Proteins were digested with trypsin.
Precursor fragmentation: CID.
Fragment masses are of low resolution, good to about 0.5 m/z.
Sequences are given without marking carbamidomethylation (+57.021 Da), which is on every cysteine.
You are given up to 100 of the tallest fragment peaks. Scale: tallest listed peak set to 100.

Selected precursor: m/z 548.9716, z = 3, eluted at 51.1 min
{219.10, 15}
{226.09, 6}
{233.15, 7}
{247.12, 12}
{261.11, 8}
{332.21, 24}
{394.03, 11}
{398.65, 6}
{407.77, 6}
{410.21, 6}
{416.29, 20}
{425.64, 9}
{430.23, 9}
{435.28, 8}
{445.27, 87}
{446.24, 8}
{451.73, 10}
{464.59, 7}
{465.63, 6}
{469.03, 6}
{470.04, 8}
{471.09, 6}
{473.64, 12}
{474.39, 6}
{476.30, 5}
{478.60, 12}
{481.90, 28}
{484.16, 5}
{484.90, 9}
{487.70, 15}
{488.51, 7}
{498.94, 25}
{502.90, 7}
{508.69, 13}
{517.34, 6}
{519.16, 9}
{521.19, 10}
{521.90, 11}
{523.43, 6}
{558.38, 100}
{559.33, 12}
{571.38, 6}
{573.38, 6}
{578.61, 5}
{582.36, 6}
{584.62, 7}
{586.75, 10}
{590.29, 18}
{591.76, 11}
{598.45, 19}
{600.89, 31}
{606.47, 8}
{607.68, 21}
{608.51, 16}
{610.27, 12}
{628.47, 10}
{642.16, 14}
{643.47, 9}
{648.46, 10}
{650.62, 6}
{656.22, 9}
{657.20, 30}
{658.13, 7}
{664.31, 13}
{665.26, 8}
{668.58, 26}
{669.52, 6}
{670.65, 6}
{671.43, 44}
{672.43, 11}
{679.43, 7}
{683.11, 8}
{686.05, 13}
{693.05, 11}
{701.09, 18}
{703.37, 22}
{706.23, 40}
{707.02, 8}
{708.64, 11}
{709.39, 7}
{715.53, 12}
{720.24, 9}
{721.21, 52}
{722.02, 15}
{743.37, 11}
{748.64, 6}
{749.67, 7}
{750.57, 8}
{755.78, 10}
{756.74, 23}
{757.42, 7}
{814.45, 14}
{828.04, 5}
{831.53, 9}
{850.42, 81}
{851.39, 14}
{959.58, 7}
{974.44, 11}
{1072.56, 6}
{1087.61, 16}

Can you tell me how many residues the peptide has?
15 amino acid residues.

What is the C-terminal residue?
Lysine [K].

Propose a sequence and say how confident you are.
VKIESADACLILANK, probability 99%

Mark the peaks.
261.11 = y2; 332.21 = y3; 445.27 = y4; 558.38 = y5; 671.43 = y6; 831.53 = y7; 416.29 = y7^2; 451.73 = y8^2; 628.47 = b6; 743.37 = b7; 814.45 = b8; 974.44 = b9; 487.70 = b9^2; 1087.61 = b10; 600.89 = b11^2; 693.05 = b13^2; 446.24 = y4 M+1; 559.33 = y5 M+1; 672.43 = y6 M+1

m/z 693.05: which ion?
m/z 693.05, ion b13^2, the first 13 residues (VKIESADACLILA), charge 2+.